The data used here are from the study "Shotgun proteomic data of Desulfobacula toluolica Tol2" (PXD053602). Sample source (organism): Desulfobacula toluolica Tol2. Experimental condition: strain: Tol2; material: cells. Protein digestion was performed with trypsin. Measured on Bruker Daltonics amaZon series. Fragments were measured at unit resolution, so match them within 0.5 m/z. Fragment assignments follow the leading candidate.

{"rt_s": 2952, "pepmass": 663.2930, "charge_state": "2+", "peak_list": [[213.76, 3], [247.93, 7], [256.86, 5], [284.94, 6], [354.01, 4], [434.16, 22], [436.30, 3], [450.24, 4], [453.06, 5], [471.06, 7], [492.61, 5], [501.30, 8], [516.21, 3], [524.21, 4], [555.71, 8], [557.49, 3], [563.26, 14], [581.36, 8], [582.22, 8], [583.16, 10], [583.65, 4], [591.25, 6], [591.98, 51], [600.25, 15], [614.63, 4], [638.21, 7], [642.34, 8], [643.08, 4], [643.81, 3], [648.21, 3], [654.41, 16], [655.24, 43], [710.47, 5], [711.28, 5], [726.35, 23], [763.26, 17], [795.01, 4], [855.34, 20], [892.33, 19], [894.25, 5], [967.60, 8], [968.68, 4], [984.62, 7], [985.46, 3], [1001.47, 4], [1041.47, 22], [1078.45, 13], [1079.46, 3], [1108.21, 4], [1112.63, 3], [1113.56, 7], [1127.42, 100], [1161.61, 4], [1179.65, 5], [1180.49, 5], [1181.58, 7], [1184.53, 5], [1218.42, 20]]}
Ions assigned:
  434.16 y(3)+
  563.26 y(4)+
  726.35 y(5)+
  855.34 y(6)+
  1041.47 y(8)+
  591.98 y(10)++
  471.06 b(6)+
  600.25 b(7)+
  763.26 b(8)+
  892.33 b(9)+
  1078.45 b(10)+
  654.41 precursor-H2O++
  655.24 precursor-NH3++
  1079.46 b(10)+ iso1
Match: AAAAGEEYEWTK (confidence 99%)
Modified residues: none; Chemical formula: C59H84N14O21; Theoretical neutral mass: 1324.5935 Da; Mass error: -16.7 ppm; Intensity explained: 46%; Backbone bonds with an ion: 7 of 11; Source protein: Rubrerythrin (rbr, K0NBY8); Protein positions: 89-100; Protein's organism: Desulfobacula toluolica; Residues whose order the peaks leave open: G5-E6, T11-K12